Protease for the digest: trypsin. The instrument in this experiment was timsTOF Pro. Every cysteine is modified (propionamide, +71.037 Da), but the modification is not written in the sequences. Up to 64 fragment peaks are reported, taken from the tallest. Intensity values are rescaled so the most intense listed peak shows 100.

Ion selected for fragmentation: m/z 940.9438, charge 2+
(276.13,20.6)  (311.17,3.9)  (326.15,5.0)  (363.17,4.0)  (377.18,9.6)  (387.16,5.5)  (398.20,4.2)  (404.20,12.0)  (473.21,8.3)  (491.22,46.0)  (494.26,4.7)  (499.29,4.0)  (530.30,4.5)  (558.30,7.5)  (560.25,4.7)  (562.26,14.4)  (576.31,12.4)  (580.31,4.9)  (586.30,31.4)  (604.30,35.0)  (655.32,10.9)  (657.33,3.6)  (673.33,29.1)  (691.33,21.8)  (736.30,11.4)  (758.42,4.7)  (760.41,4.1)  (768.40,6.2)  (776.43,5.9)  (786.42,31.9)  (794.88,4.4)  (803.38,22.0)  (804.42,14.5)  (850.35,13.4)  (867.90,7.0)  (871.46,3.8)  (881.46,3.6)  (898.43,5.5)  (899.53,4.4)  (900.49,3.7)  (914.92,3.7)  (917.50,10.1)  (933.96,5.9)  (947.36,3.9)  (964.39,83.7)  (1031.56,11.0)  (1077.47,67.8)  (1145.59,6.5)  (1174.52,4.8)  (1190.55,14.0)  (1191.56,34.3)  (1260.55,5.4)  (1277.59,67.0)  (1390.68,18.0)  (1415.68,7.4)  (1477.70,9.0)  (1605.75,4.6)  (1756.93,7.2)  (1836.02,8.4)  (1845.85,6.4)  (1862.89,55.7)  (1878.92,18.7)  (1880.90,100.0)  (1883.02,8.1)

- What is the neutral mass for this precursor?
  Applying (m/z − 1.00728) × 2 yields 1879.873 Da.

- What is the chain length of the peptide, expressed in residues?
  The peptide is 16 residues long.

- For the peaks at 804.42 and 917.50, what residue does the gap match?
  Spacing 113.08 -> leucine or isoleucine (L/I), residue mass 113.08.

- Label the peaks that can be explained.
  377.18 y3 +SDR; 562.26 y5 +AN; 736.30 y6 +C; 850.35 y7 +N; 964.39 y8 +N; 1077.47 y9 +I; 1190.55 y10 +I; 1277.59 y11 +S; 1477.70 y13 +SL; 1605.75 y14 +Q; 803.38 y14++; 276.13 b2 +FQ; 404.20 b3 +Q; 491.22 b4 +S; 604.30 b5 +L; 691.33 b6 +S; 804.42 b7 +I; 917.50 b8 +I; 1031.56 b9 +N; 1145.59 b10 +N; 1390.68 b12 +CA; 947.36 y8-NH3; 1260.55 y11-NH3; 794.88 y14-NH3++; 387.16 b3-NH3; 473.21 b4-H2O; 586.30 b5-H2O; 673.33 b6-H2O; 786.42 b7-H2O; 900.49 b8-NH3; 576.31 a5; 1880.90 precursor

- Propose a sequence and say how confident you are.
  * FQQSLSIINNCANSDR [0.99]

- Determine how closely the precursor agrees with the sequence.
  Theory gives m/z 940.9496; the error is then -6.2 ppm.

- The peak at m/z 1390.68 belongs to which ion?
  m/z 1390.68 is b12: the first 12 residues (FQQSLSIINNCA), charge 1+.

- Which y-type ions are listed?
  y3, y5, y6, y7, y8, y9, y10, y11, y13 and y14.